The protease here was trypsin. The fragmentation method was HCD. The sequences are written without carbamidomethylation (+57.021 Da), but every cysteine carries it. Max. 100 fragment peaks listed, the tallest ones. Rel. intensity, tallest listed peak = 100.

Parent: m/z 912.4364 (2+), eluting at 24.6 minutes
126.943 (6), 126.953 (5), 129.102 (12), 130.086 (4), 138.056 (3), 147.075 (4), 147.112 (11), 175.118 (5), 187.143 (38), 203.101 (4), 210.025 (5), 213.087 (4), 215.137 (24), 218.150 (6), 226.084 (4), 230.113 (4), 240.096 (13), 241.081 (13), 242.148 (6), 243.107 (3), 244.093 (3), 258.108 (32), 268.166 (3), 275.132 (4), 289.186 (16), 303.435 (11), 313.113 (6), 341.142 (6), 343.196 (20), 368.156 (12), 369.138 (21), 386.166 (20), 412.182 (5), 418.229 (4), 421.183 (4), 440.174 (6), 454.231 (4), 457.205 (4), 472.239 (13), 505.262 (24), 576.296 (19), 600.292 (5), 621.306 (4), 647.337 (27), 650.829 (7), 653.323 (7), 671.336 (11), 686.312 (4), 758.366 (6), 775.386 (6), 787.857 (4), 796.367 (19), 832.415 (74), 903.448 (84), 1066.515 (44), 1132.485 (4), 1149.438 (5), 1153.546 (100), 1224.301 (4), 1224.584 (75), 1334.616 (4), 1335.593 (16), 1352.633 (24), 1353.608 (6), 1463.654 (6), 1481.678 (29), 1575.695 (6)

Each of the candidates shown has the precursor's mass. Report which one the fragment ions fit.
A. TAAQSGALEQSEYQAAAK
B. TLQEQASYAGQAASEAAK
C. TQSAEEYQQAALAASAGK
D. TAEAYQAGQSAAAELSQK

Best fit: B
b and y ions matched: 3 for A, 21 for B, 2 for C and 1 for D.

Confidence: very likely, 90%
Labelled peaks: 1153.546 y12 | 903.448 y10 | 1224.584 y13 | 832.415 y9 | 1066.515 y11 | 187.143 a2 | 258.108 int. QE | 1481.678 y15 | 647.337 y7 | 1352.633 y14 | 505.262 y5 | 215.137 b2 | 386.166 int. QEQ | 343.196 b3 | 796.367 y16-H2O++ | 576.296 y6 | 1335.593 y14-NH3 | 289.186 y3 | 472.239 b4 | 240.096 int. QE-H2O | 368.156 int. QEQ-H2O | 129.102 y1-H2O | 147.112 y1 | 671.336 b6 | 653.323 b6-H2O | 775.386 y8 | 758.366 b7 | 218.150 y2 | 242.148 int. LQ | 1463.654 y15-H2O | 600.292 b5 | 454.231 b4-H2O | 1334.616 y14-H2O | 457.205 int. QEQA | 418.229 y4 | 130.086 y1-NH3 | 230.113 int. AAS